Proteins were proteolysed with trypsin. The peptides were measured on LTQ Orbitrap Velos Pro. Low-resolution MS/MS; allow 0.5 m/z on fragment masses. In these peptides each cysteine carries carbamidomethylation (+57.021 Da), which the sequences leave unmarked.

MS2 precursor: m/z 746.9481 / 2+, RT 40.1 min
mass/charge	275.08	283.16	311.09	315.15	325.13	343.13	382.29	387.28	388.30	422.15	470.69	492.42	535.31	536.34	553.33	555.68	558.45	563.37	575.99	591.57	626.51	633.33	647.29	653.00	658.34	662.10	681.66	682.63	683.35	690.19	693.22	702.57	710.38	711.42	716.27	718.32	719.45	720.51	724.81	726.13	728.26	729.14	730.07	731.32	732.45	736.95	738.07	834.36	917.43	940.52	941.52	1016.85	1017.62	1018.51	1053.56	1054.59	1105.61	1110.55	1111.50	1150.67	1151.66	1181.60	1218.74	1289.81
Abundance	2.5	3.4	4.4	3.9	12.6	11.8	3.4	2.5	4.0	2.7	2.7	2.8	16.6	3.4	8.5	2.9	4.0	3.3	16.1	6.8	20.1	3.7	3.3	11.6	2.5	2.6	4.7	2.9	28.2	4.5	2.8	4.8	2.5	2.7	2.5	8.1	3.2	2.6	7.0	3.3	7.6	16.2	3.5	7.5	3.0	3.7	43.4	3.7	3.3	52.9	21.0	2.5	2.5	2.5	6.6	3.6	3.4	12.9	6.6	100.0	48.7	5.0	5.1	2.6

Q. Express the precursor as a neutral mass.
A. The expression (m/z − 1.00728) × 2 evaluates to 1491.882 Da.

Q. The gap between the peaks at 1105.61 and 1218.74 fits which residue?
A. The gap is 113.13, which matches leucine or isoleucine (L/I), residue mass 113.08.

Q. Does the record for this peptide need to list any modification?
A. No, none to report.

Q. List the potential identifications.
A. LGATPLPVWGIIAGK, confident

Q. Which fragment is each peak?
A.
y11: 1150.67
y9: 940.52
y11 13C: 1151.66
parent-H2O²⁺: 738.07
y9 13C: 941.52
y12²⁺: 626.51
b6-H2O: 535.31
y11²⁺: 575.99
b4-H2O: 325.13
b4: 343.13
y13-H2O²⁺: 653.00
b6: 553.33
b8-H2O: 731.32
y10: 1053.56
b12: 1218.74
y6: 558.45
y4: 388.30
a4: 315.15
y10 13C: 1054.59
b11: 1105.61
b6-H2O 13C: 536.34
b9-H2O: 917.43
b8-H2O 13C: 732.45
b13: 1289.81
y3: 275.08

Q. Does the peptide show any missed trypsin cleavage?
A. No site was missed.

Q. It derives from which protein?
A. ABC transporter permease (A4S10_01544, A0A045HKC7), residues 108 to 122 (other genes whose proteins hold it: 1).

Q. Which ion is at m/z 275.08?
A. Ion y3 is the peak at m/z 275.08: the last 3 residues (AGK), charge 1+.